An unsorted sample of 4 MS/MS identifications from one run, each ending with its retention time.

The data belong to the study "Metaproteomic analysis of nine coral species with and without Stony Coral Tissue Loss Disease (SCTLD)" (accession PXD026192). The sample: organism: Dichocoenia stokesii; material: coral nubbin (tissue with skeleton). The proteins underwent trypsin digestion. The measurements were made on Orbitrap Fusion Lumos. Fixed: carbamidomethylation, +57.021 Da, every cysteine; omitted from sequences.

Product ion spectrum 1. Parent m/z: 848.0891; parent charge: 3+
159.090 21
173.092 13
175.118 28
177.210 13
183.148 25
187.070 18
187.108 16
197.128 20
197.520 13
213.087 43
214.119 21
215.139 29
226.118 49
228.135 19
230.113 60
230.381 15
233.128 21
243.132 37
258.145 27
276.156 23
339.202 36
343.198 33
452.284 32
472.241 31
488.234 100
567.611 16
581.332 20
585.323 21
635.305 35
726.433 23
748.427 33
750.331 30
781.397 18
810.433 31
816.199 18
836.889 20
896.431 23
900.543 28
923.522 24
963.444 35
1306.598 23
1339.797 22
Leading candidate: TQLEIPQLLEAEDVNVDFPDEK
Confidence: firm, 99%
What each peak is:
276.156	y2
488.234	y4
635.305	y5
750.331	y6
963.444	y8
230.113	b2
343.198	b3
472.241	b4
585.323	b5
810.433	b7
923.522	b8
258.145	y2-H2O
213.087	b2-NH3
214.119	int. VN
215.139	int. LE-CO
226.118	int. PQ
243.132	int. LE
339.202	int. IPQ
581.332	int. PQLLE
Retention time: 67.0 min

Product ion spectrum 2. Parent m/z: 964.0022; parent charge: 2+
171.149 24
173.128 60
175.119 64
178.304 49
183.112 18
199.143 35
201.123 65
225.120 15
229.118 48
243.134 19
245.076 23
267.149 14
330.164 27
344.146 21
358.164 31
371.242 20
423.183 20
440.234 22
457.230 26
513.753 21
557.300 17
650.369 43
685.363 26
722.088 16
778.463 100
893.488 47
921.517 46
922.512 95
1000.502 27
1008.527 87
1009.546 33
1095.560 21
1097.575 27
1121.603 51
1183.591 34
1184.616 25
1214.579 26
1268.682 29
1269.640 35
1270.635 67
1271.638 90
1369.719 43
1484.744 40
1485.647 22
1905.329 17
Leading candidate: TVELDTFLN[+0.9840]DKPIQHR
Confidence: firm, 99%
What each peak is:
175.119	y1
440.234	y3
650.369	y5
778.463	y6
893.488	y7
1008.527	y8
1121.603	y9
1268.682	y10
1369.719	y11
685.363	y11++
1484.744	y12
201.123	b2
330.164	b3
183.112	b2-H2O
173.128	a2
225.120	int. EL-H2O
229.118	int. VE
243.134	int. EL
344.146	int. LN[+0.9840]D
457.230	int. VELD
Retention time: 42.7 min

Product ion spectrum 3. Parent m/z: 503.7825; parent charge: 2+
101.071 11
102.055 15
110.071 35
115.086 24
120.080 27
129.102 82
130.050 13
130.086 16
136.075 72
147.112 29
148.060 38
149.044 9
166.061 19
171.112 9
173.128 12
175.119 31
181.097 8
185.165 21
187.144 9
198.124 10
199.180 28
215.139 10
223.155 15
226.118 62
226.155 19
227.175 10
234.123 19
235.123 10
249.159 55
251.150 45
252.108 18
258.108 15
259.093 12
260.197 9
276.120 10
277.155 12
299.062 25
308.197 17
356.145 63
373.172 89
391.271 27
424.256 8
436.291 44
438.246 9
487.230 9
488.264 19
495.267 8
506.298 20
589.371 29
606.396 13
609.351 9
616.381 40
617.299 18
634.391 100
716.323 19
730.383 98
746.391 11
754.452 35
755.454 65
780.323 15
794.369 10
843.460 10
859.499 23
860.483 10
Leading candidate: KPPLPTPQE
Confidence: firm, 99%
What each peak is:
148.060	y1
276.120	y2
373.172	y3
226.155	b2
436.291	b4
634.391	b6
859.499	b8
130.050	y1-H2O
258.108	y2-H2O
259.093	y2-NH3
356.145	y3-NH3
616.381	b6-H2O
606.396	a6
495.267	prec-NH3++
308.197	int. PPL
506.298	int. PPLPT
101.071	imm(Q)
102.055	imm(E)
Retention time: 28.2 min

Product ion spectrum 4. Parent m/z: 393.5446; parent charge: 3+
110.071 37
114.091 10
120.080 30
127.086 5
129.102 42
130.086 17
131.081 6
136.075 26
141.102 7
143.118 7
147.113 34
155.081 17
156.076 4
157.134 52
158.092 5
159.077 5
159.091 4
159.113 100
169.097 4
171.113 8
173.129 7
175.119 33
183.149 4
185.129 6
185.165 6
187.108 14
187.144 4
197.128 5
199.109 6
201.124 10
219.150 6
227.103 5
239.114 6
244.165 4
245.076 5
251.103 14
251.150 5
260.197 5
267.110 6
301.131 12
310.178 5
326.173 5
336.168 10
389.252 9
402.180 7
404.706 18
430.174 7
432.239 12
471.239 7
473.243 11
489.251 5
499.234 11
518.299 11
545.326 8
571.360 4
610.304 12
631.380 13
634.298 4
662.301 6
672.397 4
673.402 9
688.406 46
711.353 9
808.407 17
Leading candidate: SVAIPTHYYK
Confidence: firm, 99%
What each peak is:
147.113	y1
310.178	y2
473.243	y3
610.304	y4
711.353	y5
808.407	y6
404.706	y6++
187.108	b2
129.102	y1-H2O
130.086	y1-NH3
169.097	b2-H2O
159.113	a2
336.168	int. PTH
402.180	int. THY
499.234	int. PTHY
662.301	int. PTHYY
110.071	imm(H)
136.075	imm(Y)
Retention time: 29.4 min